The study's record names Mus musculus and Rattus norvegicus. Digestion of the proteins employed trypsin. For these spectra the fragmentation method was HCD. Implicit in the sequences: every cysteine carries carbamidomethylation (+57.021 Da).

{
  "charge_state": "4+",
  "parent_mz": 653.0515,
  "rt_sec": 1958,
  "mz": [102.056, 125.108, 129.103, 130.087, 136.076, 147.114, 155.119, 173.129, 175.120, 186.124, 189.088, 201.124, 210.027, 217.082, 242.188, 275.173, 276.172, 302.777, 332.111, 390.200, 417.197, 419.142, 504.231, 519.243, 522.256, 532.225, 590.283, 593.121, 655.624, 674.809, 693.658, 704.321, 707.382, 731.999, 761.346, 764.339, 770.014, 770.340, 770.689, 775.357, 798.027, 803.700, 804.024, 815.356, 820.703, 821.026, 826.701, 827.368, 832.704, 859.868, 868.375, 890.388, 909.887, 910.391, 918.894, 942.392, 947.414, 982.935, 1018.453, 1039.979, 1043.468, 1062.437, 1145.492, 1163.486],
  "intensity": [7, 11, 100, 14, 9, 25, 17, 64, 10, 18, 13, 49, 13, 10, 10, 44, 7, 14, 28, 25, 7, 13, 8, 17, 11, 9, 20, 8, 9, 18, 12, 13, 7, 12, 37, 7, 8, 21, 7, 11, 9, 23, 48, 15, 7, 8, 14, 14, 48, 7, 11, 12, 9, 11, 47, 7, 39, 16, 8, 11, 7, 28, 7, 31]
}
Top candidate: LSTDDLKTEEEGKTDGEGNAEDGAK - 99%
PTMs: none; Molecular formula: C104H169N29O49; Error: +5.6 ppm; Matched intensity: 73%; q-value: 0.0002; Source protein: Sodium channel regulatory subunit beta-2 (Scn2b, P54900); Residues: 191-215
Fragment matches:
ion	m/z
y1	147.114
y3	275.173
y4	390.200
y5	519.243
y6	590.283
y7	704.321
y8	761.346
y9	890.388
y10	947.414
y11	1062.437
y12	1163.486
y14++	674.809
y17++	868.375
y18++	918.894
y19++	982.935
y19+++	655.624
y22+++	770.014
y23+++	803.700
y24+++	832.704
b2	201.124
b4	417.197
b5	532.225
b23+++	798.027
y1-H2O	129.103
y1-NH3	130.087
y12-H2O	1145.492
y17-NH3++	859.868
y18-H2O++	909.887
y18-NH3++	910.391
a2	173.129
a5	504.231
GK internal	186.124
ST internal	189.088
TD internal	217.082
LK internal	242.188
TDD internal	332.111
STDD internal	419.142
imm. E	102.056